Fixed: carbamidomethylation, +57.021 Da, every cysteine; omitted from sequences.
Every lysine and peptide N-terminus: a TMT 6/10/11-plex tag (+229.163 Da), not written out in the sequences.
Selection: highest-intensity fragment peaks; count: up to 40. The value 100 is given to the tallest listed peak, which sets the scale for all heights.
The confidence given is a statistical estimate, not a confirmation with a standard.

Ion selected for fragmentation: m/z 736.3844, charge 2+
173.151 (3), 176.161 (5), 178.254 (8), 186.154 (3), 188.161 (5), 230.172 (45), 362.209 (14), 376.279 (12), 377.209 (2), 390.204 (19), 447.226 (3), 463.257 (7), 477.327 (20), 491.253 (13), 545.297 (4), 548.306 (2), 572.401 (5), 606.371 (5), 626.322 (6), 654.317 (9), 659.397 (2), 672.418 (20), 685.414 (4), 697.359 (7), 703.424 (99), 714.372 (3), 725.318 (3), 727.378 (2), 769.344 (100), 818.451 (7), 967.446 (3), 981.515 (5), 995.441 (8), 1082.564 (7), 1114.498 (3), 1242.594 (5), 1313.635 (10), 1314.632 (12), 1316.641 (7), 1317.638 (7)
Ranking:
1. CTYDPETK - 0.99
PTMs: only the fixed ones
Formula: C58[13C]8H104N12[15N]2O21S
Calculated monoisotopic mass: 1470.7430 Da
Precursor mass error: +7.6 ppm
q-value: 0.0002
From protein: Glutamine--tRNA ligase (glnS, B8G0E0)
Taxon: Desulfitobacterium hafniense
Measured neutral mass: 1470.754 Da
Labelled peaks: b4 (769.344), y4 (703.424), whole tag (230.172), y2 (477.327), b1 (390.204), a1 (362.209), b2 (491.253), y1 (376.279), b3 (654.317), b6 (995.441), a2 (463.257), y5 (818.451), y7 (1082.564), a3 (626.322), y3 (606.371), y6 (981.515), y4-H2O (685.414), a6 (967.446), precursor-H2O++ (727.378)

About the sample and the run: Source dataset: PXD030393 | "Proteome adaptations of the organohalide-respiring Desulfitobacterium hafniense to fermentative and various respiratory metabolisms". Sample: Desulfitobacterium hafniense DCB-2. Sample conditions: strain: DCB-2; material: cells; extract: OFF-Gel peptide fraction; fraction: 01. Cleavage enzyme: trypsin. MS2 spectra: HCD, acquired on Orbitrap Fusion Lumos.